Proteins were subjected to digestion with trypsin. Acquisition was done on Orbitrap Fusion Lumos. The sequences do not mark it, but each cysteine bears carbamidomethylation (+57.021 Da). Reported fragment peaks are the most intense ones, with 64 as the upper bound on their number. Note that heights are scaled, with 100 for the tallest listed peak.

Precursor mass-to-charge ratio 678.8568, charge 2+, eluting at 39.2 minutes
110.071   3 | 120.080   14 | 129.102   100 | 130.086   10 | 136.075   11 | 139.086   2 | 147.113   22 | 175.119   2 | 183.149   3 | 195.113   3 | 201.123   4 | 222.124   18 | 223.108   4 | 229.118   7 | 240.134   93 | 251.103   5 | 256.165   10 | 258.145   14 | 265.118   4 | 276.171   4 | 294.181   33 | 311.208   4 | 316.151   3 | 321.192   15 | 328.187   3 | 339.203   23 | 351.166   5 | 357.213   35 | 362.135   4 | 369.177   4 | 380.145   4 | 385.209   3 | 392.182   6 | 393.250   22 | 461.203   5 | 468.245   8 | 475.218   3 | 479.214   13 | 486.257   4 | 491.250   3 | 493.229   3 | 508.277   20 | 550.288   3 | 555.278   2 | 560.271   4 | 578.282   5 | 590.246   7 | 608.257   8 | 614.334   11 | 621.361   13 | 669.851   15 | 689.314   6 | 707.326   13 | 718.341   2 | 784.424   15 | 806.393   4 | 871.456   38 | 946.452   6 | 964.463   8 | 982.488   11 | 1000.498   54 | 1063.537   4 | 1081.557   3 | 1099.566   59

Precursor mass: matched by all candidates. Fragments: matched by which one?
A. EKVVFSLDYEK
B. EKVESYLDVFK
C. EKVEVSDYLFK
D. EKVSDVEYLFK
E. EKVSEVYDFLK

The answer is B, EKVESYLDVFK. Matched b and y ions: 8 for A, 16 for B, 11 for C, 9 for D and 8 for E.

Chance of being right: 99%
Peak annotations:
129.102 → y1-H2O+
240.134 → b2-H2O+
1099.566 → y9+
1000.498 → y8+
871.456 → y7+
357.213 → b3+
294.181 → y2+
339.203 → b3-H2O+
147.113 → y1+
393.250 → y3+
508.277 → y4+
784.424 → y6+
669.851 → p-H2O++
258.145 → b2+
120.080 → imm F
621.361 → y5+
479.214 → int. VESY
136.075 → imm Y
614.334 → y10++
982.488 → y8-H2O+
130.086 → y1-NH3+
964.463 → b8+
468.245 → b4-H2O+
229.118 → int. VE
946.452 → b8-H2O+
392.182 → int. YLD
251.103 → int. SY
380.145 → int. ESY
362.135 → int. ESY-H2O
486.257 → b4+
1063.537 → b9+
201.123 → int. VE-CO
276.171 → y2-H2O+
223.108 → int. SY-CO
316.151 → int. VES
328.187 → int. LDV
491.250 → y4-NH3+
493.229 → int. ESYL
1081.557 → y9-H2O+
550.288 → y9++
718.341 → b6-H2O+
555.278 → b5-H2O+